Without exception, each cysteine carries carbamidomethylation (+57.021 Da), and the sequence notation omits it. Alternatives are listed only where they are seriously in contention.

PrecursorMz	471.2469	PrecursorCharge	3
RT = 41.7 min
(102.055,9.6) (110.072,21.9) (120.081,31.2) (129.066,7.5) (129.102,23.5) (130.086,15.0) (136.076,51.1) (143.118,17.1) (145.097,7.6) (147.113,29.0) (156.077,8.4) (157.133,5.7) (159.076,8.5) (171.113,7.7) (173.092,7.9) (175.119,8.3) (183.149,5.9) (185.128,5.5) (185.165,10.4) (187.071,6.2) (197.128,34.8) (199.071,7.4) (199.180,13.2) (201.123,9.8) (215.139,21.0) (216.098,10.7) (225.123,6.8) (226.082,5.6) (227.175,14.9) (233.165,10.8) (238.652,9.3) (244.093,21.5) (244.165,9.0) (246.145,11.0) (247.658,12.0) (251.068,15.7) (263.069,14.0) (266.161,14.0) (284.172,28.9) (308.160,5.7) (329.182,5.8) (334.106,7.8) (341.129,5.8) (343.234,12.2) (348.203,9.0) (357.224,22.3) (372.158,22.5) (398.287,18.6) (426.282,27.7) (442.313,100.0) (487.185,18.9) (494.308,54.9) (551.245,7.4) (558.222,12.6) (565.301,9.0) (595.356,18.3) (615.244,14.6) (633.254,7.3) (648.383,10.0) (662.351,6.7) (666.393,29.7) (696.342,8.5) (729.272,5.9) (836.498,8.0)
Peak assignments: 147.113 -> y1 +K, 284.172 -> y2 +H, 494.308 -> y4 +PL, 247.658 -> y4 2+, 595.356 -> y5 +T, 666.393 -> y6 +A, 836.498 -> y8 +GI, 633.254 -> b6, 129.102 -> y1-H2O, 130.086 -> y1-NH3, 266.161 -> y2-H2O, 648.383 -> y6-H2O, 225.123 -> b2-H2O, 372.158 -> b3-H2O, 487.185 -> b4-H2O, 558.222 -> b5-H2O, 615.244 -> b6-H2O, 102.055 -> a1, 215.139 -> a2, 244.093 -> internal DAG, 334.106 -> internal M[Oxidation]DA, 348.203 -> internal PLH, 110.072 -> imm(H)
Top hit: ELM[Oxidation]DAGIATPLHK (99%)
Modified residues: oxidation on M3 | Calculated mass: 1410.7177 Da | Error: +0.8 ppm | Share of listed intensity explained: 41% | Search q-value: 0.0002 | From protein: phosphoenolpyruvate carboxykinase (GTP) (PLOB_00004381, A0ABN8QBF0) | Organism: Porites lobata | Precursor neutral mass: 1410.719 Da | Residues whose order the peaks leave open: E1-A5, P10-L11

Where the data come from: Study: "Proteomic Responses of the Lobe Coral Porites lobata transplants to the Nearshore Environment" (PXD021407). The sample analysed here came from Porites lobata. Experimental condition: material: coral fragment; extract: host S9 post-mitochondrial protein fraction, tryptic digest. The protease here was trypsin. Instrument: Q Exactive; fragmentation: HCD.